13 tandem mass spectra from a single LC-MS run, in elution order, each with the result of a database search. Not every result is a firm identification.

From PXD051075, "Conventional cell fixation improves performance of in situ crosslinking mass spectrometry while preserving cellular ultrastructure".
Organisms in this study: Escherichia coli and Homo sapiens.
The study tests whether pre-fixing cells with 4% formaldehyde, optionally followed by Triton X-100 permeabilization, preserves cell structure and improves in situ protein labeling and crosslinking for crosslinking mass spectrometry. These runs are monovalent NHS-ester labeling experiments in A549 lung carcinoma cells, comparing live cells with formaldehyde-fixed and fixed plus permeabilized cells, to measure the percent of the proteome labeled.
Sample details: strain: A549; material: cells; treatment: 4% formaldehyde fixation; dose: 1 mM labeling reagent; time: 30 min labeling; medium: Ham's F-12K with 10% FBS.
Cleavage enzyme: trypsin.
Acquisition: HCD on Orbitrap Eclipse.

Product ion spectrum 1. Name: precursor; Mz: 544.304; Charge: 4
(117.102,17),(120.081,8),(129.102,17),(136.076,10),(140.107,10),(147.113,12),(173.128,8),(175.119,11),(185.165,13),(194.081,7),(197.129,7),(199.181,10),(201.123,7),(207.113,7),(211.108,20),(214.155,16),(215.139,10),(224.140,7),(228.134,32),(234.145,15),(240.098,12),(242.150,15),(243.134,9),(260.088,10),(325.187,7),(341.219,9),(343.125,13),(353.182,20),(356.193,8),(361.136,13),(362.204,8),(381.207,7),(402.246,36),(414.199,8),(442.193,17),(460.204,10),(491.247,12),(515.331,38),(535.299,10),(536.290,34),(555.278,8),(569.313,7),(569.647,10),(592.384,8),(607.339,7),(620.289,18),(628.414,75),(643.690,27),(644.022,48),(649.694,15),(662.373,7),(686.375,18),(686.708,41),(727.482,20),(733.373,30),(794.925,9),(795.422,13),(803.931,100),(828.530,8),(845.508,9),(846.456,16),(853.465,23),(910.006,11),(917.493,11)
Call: VQQLVPK[+56.0262]RDHALLEEQSK
Confidence: 0.85
Alternative assignments: something unlisted, 0.15
Theoretical neutral mass: 2173.1855 Da | Share of listed intensity explained: 40% | Protein's organism: Homo sapiens | Observed mass: 2173.187 Da
Explained peaks: {"y1-H2O": 129.102, "y1": 147.113, "b2-NH3": 211.108, "b2": 228.134, "y2": 234.145, "internal QLV": 341.219, "b3": 356.193, "y3": 362.204, "y4": 491.247, "y13+++": 536.290, "y14+++": 569.313, "y14+++ 13C": 569.647, "y5": 620.289, "y16+++": 649.694, "y6": 733.373, "y13-H2O++": 794.925, "y13-NH3++": 795.422, "y13++": 803.931, "y7": 846.456, "y14++": 853.465, "y15++": 910.006, "y8": 917.493}

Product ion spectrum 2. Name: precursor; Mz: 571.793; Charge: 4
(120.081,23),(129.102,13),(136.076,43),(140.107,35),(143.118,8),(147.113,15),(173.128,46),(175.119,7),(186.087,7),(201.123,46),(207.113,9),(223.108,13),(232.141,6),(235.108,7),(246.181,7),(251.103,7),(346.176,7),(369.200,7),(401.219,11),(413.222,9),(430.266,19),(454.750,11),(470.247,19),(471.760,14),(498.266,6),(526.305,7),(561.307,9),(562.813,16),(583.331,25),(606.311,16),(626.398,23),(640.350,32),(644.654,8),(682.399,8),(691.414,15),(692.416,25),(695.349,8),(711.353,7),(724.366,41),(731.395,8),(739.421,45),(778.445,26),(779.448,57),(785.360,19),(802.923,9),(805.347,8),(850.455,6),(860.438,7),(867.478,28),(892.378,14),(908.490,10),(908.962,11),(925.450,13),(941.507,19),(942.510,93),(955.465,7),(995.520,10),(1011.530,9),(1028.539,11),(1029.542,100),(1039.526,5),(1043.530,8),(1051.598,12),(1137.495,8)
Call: ISGGN[+0.9840]DKQGFPMK[+56.0262]QGVLTHGR
Confidence: 0.70
Alternative assignments: ISGGNDKQ[+0.9840]GFPMK[+56.0262]QGVLTHGR, 0.20
Protein's organism: Homo sapiens | Observed mass: 2283.143 Da
Explained peaks (first sequence): {"Imm-F": 120.081, "a2": 173.128, "y1": 175.119, "b2": 201.123, "y2": 232.141, "y3": 369.200, "internal PMK[+56.0262]": 413.222, "y4": 470.247, "y9++": 526.305, "y5": 583.331, "y11++": 640.350, "y6": 682.399, "y19+++": 695.349, "y20+++": 724.366, "y7": 739.421, "y8-NH3": 850.455, "y8": 867.478, "y9": 1051.598}

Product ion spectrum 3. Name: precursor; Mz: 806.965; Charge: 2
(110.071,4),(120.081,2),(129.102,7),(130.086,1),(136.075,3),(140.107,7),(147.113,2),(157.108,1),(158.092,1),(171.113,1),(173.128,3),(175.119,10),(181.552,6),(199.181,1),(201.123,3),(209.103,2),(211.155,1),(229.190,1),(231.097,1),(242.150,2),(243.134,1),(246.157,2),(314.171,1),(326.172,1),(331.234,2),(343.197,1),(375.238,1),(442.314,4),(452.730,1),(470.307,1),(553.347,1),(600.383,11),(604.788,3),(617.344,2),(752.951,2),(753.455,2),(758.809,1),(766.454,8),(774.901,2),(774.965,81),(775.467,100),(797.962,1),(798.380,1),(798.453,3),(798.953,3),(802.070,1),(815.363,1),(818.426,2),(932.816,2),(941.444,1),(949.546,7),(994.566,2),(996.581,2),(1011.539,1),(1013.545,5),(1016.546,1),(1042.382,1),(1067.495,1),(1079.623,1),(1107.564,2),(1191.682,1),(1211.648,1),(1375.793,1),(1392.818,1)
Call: RVTIM[+15.9949]PK[+56.0262]DIQLAR
Confidence: 0.40
Alternative assignments: something unlisted, 0.60
Observed mass: 1611.915 Da
Explained peaks: {"y1-H2O": 157.108, "y1-NH3": 158.092, "y1": 175.119, "y2": 246.157, "a4": 442.314, "b4": 470.307, "b5-CH4SO": 553.347, "y5": 600.383, "b5": 617.344, "parent-CH4SO++": 774.965, "parent-CH4SO++ 13C": 775.467, "parent-H2O++": 797.962, "parent-NH3++": 798.453, "parent-NH3++ 13C": 798.953, "b8-CH4SO": 949.546, "y8": 996.581, "b8": 1013.545, "y9-CH4SO": 1079.623, "y12-CH4SO": 1392.818}

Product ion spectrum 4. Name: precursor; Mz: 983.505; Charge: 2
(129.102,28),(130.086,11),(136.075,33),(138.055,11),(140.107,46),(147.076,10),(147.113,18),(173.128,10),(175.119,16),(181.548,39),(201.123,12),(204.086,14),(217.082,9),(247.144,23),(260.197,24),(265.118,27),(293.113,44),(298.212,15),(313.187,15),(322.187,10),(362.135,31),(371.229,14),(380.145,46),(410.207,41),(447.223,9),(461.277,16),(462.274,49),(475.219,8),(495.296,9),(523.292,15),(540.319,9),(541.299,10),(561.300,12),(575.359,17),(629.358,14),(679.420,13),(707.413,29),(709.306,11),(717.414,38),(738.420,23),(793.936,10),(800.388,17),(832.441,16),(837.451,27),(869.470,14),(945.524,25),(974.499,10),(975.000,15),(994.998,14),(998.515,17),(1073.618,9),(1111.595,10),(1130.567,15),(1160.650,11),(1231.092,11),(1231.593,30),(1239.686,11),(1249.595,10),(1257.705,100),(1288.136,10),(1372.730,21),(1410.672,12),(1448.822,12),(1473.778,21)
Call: YESLTDPSKLDSGK[+56.0262]ELK
Confidence: 0.85
Alternative assignments: something unlisted, 0.15
Theoretical neutral mass: 1964.9943 Da | Share of listed intensity explained: 56% | Observed mass: 1964.995 Da
Explained peaks: {"y1-H2O": 129.102, "y1-NH3": 130.086, "Imm-Y": 136.075, "y1": 147.113, "internal SL-CO": 173.128, "internal SL": 201.123, "internal ES": 217.082, "y2": 260.197, "a2": 265.118, "b2": 293.113, "internal PSK": 313.187, "b3-H2O": 362.135, "y3-H2O": 371.229, "b3": 380.145, "b4-H2O": 475.219, "internal PSKLD": 541.299, "y11++": 629.358, "b6": 709.306, "y6": 717.414, "y14++": 793.936, "y7": 832.441, "y15++": 837.451, "y8": 945.524, "parent-H2O++": 974.499, "parent-NH3++": 975.000, "y9": 1073.618, "y10": 1160.650, "b11-H2O": 1231.593, "y11-H2O": 1239.686, "b11": 1249.595, "y11": 1257.705, "y12": 1372.730, "y13": 1473.778}

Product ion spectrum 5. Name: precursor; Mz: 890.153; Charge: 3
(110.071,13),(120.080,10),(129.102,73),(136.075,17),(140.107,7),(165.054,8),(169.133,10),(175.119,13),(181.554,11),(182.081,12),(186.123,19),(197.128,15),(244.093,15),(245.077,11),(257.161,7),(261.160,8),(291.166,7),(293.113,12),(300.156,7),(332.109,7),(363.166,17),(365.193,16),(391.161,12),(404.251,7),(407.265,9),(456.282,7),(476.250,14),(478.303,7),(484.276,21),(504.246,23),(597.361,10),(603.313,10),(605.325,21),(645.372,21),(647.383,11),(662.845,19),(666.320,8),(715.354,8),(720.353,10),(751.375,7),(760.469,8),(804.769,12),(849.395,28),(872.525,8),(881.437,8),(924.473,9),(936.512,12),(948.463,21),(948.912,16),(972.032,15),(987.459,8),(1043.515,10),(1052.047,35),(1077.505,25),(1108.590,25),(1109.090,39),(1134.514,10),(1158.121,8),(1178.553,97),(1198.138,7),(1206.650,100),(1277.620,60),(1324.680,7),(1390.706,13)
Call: AGKPVIC[+57.0215]ATQMLESMIK[+56.0262]KPRPTR
Confidence: 0.20
Alternative assignments: AGKPVIC[+57.0215]ATQMLESMIKK[+56.0262]PRPTR, 0.20; something unlisted, 0.60
These differ only in where the modification sits.
Observed mass: 2667.437 Da
Explained peaks (first sequence): {"b3-H2O++": 120.080, "y1": 175.119, "b3": 257.161, "y20+++": 804.769, "y15++": 936.512, "y16++": 972.032, "y17++": 1052.047, "y18++": 1108.590, "y18++ 13C": 1109.090, "y19++": 1158.121, "y20-NH3++": 1198.138, "y20++": 1206.650}

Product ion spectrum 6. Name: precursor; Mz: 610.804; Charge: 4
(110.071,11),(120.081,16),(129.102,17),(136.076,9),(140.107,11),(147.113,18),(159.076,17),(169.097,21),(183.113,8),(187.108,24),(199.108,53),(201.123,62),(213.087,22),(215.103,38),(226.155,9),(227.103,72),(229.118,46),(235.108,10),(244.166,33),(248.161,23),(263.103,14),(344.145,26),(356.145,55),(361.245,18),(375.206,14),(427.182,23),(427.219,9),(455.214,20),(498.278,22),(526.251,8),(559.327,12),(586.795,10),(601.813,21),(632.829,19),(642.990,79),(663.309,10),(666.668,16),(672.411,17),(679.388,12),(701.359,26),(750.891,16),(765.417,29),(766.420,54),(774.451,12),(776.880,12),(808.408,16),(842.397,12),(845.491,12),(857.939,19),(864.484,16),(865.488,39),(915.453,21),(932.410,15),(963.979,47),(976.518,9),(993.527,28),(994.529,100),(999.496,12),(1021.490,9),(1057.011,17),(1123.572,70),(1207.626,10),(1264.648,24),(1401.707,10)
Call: VDIDAPDVDVHGPDWHLK[+56.0262]MPK
Confidence: 0.90
Theoretical neutral mass: 2439.1893 Da | Share of listed intensity explained: 40% | Protein's organism: Homo sapiens | Observed mass: 2439.187 Da
Explained peaks: {"Imm-H": 110.071, "y1-H2O": 129.102, "y1": 147.113, "a2": 187.108, "b2": 215.103, "y2-H2O": 226.155, "y2": 244.166, "internal DID": 344.145, "y3": 375.206, "internal PDVD": 427.182, "y7++": 498.278, "internal PDVDV": 526.251, "y4": 559.327, "y10++": 632.829, "y16+++": 642.990, "internal PDVDVH": 663.309, "y17+++": 666.668, "y5": 672.411, "y11++": 701.359, "y12++": 750.891, "y13++": 808.408, "y14++": 857.939, "y15++": 915.453, "y16++": 963.979, "y17++": 999.496, "b10-H2O": 1021.490, "y18++": 1057.011, "y9": 1207.626, "y10": 1264.648, "y11": 1401.707}

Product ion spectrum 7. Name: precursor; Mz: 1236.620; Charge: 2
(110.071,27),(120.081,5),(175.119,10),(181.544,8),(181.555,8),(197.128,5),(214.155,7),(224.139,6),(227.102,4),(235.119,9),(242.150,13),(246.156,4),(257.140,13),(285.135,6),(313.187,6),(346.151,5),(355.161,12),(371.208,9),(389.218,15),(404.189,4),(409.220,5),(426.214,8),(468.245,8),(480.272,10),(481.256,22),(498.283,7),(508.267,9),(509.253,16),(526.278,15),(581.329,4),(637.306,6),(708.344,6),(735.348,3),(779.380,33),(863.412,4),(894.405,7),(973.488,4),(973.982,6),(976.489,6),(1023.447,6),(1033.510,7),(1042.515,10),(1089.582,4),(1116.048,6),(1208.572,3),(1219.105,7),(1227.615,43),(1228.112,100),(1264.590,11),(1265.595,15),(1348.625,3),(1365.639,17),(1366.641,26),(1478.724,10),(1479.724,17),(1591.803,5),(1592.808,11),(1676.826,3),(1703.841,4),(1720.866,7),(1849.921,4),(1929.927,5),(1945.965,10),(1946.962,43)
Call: QLFHPEQ[+0.9840]LITGK[+56.0262]EDAANNYAR
Confidence: 0.80
Alternative assignments: QLFHPEQLITGK[+56.0262]EDAANNYAR at M+1, 0.10
Deamidation and a 13C precursor both add about 1 Da.
Observed mass: 2471.225 Da
Explained peaks (first sequence): {"Imm-H": 110.071, "Imm-F": 120.081, "y1": 175.119, "a2": 214.155, "b2-H2O": 224.139, "internal PE": 227.102, "internal HP": 235.119, "b2": 242.150, "y2": 246.156, "internal FH-CO": 257.140, "internal FH": 285.135, "b3-H2O": 371.208, "b3": 389.218, "y3": 409.220, "a4": 498.283, "b4-H2O": 508.267, "b4-NH3": 509.253, "b4": 526.278, "y5": 637.306, "y6": 708.344, "b6-NH3": 735.348, "y7": 779.380, "b7-H2O": 863.412, "y8": 894.405, "y17++": 973.982, "b8-H2O": 976.489, "y9": 1023.447, "y18-H2O++": 1033.510, "y18++": 1042.515, "b9-H2O": 1089.582, "y19++": 1116.048, "parent-H2O++": 1227.615, "parent-NH3++": 1228.112, "y11": 1264.590, "y11 13C": 1265.595, "y12-NH3": 1348.625, "y12": 1365.639, "y12 13C": 1366.641, "y13": 1478.724, "y13 13C": 1479.724, "y14": 1591.803, "b14-NH3": 1676.826, "y15-NH3": 1703.841, "y15": 1720.866, "y17-NH3": 1929.927, "y17": 1946.962}

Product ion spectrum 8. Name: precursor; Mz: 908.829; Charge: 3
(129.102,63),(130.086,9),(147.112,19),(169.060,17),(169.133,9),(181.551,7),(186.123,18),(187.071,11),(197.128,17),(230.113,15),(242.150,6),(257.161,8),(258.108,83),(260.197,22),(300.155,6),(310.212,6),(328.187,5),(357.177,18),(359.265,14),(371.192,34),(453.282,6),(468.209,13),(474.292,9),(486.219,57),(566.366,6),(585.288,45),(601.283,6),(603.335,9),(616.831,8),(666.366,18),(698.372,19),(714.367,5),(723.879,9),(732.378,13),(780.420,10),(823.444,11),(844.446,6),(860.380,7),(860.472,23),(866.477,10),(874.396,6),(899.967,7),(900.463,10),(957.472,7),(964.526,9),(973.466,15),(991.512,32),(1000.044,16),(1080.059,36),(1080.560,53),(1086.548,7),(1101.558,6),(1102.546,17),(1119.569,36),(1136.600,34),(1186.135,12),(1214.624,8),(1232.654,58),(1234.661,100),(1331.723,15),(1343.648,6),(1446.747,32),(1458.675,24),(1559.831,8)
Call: AGKPVIC[+57.0215]ATQMLESMIK[+56.0262]K[+56.0262]PRPTR
Confidence: 0.30
Alternative assignments: something unlisted, 0.70
Observed mass: 2723.465 Da
Explained peaks: {"b3": 257.161, "b5": 453.282, "b6": 566.366, "y20+++": 823.444, "y15++": 964.526, "y16++": 1000.044, "y17++": 1080.059, "y17++ 13C": 1080.560, "y18++": 1136.600, "y19++": 1186.135, "y20++": 1234.661}

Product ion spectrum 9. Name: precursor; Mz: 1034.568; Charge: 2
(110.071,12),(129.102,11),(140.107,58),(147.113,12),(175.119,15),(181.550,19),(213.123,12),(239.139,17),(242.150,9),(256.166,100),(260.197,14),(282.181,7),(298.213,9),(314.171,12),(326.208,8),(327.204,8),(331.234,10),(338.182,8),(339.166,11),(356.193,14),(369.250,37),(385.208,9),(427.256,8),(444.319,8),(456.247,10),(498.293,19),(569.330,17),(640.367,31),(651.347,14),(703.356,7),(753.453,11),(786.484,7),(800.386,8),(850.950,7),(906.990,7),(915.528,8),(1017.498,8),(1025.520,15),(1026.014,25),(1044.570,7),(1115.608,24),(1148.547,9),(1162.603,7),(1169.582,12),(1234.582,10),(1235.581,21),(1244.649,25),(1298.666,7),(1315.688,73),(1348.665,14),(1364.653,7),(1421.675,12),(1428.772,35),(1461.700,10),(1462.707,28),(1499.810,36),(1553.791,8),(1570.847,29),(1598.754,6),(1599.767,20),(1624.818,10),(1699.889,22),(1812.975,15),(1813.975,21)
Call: AK[+56.0262]LEAAIAEAEERGELALK
Confidence: 0.90
Theoretical neutral mass: 2067.1212 Da | Share of listed intensity explained: 60% | Protein's organism: Homo sapiens | Observed mass: 2067.121 Da
Explained peaks: {"y1-H2O": 129.102, "y1": 147.113, "b2-NH3": 239.139, "b2": 256.166, "y2": 260.197, "internal K[+56.0262]L": 298.213, "internal LEA": 314.171, "internal AAIA": 327.204, "y3": 331.234, "b3": 369.250, "internal LEAA": 385.208, "internal K[+56.0262]LE": 427.256, "y4": 444.319, "b4": 498.293, "b5": 569.330, "b6": 640.367, "b7": 753.453, "y7": 786.484, "y17++": 906.990, "y8": 915.528, "y9": 1044.570, "y10": 1115.608, "y11": 1244.649, "y12-NH3": 1298.666, "y12": 1315.688, "y13": 1428.772, "y14": 1499.810, "y15": 1570.847, "b15": 1624.818, "y16": 1699.889, "y17": 1812.975, "y17 13C": 1813.975}

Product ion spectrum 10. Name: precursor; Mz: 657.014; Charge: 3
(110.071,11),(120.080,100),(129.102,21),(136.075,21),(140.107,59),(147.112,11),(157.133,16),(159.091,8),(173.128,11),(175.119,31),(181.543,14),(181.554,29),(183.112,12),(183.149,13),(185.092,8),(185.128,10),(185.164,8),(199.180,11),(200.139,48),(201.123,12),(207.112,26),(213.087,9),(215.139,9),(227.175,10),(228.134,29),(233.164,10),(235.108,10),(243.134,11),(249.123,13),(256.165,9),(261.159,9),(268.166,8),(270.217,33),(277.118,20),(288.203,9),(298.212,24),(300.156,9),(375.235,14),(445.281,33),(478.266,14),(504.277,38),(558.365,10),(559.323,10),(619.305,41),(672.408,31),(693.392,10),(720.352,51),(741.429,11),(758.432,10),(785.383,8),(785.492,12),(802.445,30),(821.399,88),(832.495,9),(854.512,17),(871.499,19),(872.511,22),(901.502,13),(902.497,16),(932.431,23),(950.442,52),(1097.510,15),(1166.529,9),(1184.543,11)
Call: K[+56.0262]LFIGGLSFETTDESLR
Confidence: 0.70
Alternative assignments: [+56.0262]-KLFIGGLSFETTDESLR, 0.15
These differ only in where the modification sits.
Observed mass: 1968.020 Da
Explained peaks (first sequence): {"Imm-F": 120.080, "a1": 157.133, "internal LS-CO": 173.128, "y1": 175.119, "internal LS-H2O": 183.112, "internal LS": 201.123, "internal SF-CO": 207.112, "internal IGG": 228.134, "internal LF-CO": 233.164, "internal SF": 235.108, "internal FE-CO": 249.123, "internal LF": 261.159, "a2": 270.217, "internal FE": 277.118, "y2": 288.203, "b2": 298.212, "y3": 375.235, "b3": 445.281, "y4": 504.277, "b4": 558.365, "y5": 619.305, "b6": 672.408, "y6": 720.352, "b7": 785.492, "y7": 821.399, "b8-H2O": 854.512, "y8-H2O": 932.431, "y8": 950.442, "y9": 1097.510, "y10-H2O": 1166.529, "y10": 1184.543}

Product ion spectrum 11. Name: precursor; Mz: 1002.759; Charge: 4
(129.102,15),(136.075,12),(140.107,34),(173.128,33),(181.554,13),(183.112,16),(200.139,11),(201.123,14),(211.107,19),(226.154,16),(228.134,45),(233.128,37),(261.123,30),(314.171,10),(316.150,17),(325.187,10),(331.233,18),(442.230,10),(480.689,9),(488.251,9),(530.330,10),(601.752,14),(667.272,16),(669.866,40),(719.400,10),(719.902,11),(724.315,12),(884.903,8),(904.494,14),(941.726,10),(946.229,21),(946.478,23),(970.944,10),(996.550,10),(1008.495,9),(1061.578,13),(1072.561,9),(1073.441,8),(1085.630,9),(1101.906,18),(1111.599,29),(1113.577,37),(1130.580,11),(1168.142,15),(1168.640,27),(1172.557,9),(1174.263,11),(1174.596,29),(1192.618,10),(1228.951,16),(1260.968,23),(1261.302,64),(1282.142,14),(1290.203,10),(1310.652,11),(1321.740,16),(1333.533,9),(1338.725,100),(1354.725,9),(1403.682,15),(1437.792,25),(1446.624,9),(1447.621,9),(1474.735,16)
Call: INPYMSSPC[+57.0215]HIEMILTEK[+56.0262]EQIVPKPEEEVAQK[+56.0262]K
Confidence: 0.85
Alternative assignments: something unlisted, 0.15
Theoretical neutral mass: 4007.0094 Da | Share of listed intensity explained: 63% | Protein's organism: Homo sapiens | Observed mass: 4007.007 Da
Explained peaks: {"y1-H2O": 129.102, "Imm-Y": 136.075, "a2": 200.139, "b2-NH3": 211.107, "internal PK": 226.154, "b2": 228.134, "internal PY-CO": 233.128, "internal PY": 261.123, "internal EK[+56.0262]": 314.171, "b3": 325.187, "y2": 331.233, "internal K[+56.0262]EQ": 442.230, "b4": 488.251, "y4": 530.330, "y11++": 669.866, "y12++": 719.400, "y12++ 13C": 719.902, "y15++": 904.494, "y16++": 996.550, "y26+++": 1072.561, "y18++": 1111.599, "y9": 1113.577, "y28+++": 1130.580, "y19++": 1168.142, "y19++ 13C": 1168.640, "y29+++": 1174.263, "y29+++ 13C": 1174.596, "y31+++": 1260.968, "y31+++ 13C": 1261.302, "y21++": 1290.203, "y11": 1338.725, "y22++": 1354.725, "y12": 1437.792}

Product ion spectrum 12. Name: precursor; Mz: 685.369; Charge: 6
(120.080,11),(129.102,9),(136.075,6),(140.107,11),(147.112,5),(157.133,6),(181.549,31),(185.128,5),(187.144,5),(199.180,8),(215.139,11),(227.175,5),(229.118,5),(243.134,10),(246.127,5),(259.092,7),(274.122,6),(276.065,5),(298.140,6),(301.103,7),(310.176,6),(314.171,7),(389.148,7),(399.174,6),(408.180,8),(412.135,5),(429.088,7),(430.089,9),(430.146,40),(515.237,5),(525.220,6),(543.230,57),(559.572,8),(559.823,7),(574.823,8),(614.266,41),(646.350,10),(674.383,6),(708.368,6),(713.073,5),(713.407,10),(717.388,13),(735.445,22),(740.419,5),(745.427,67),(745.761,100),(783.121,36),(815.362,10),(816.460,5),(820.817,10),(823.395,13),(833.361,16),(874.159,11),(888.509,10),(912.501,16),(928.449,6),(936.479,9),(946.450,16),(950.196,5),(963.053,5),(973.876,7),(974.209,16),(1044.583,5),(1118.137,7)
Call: KDGN[+0.9840]ASGTTLLEALDC[+57.0215]ILPPTRPTDKPLRLPLQDVYK
Confidence: 0.80
Alternative assignments: something unlisted, 0.20
Observed mass: 4106.170 Da
Explained peaks: {"y1-H2O": 129.102, "Imm-Y": 136.075, "y1": 147.112, "y2": 310.176, "internal LEA": 314.171, "internal LDC[+57.0215]": 389.148, "b9-H2O++": 408.180, "y18+++": 713.073, "y18+++ 13C": 713.407, "y12++": 735.445, "y19+++": 745.427, "y19+++ 13C": 745.761, "y20+++": 783.121, "y21+++": 820.817, "b9": 833.361, "y22+++": 874.159, "y23+++": 912.501, "b10": 946.450, "y24+++": 950.196, "y25+++": 973.876, "y25+++ 13C": 974.209}

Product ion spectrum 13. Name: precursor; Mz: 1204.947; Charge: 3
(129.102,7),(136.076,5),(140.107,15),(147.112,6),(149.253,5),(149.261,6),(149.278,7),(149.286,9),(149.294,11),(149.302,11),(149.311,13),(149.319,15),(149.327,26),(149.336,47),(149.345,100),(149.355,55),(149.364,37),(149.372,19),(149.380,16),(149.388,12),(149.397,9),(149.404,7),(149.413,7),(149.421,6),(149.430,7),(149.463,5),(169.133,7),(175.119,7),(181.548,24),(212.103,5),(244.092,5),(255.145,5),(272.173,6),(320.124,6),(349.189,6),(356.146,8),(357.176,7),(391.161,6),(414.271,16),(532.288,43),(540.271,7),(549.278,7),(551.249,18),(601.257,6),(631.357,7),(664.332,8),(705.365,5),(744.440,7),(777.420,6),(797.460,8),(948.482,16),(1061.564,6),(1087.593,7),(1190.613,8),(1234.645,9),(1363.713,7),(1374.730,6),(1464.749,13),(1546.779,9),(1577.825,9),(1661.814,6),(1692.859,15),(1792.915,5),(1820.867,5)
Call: QSKPVTTPEEIAQVATISANGDK[+57.0215]EIGNIISDAMK
Confidence: 0.35
Alternative assignments: QSKPVTTPEEIAQVATISANGD[+57.0215]KEIGNIISDAMK, 0.05; something unlisted, 0.60
These differ only in where the modification sits.
Observed mass: 3611.819 Da
Explained peaks (first sequence): {"y1-H2O": 129.102, "y1": 147.112, "y3": 349.189, "b10-H2O++": 540.271, "b10++": 549.278, "y5": 551.249, "y6": 664.332, "b13++": 705.365, "y7": 777.420, "y9": 948.482, "y10": 1061.564, "y11": 1190.613, "y15": 1661.814}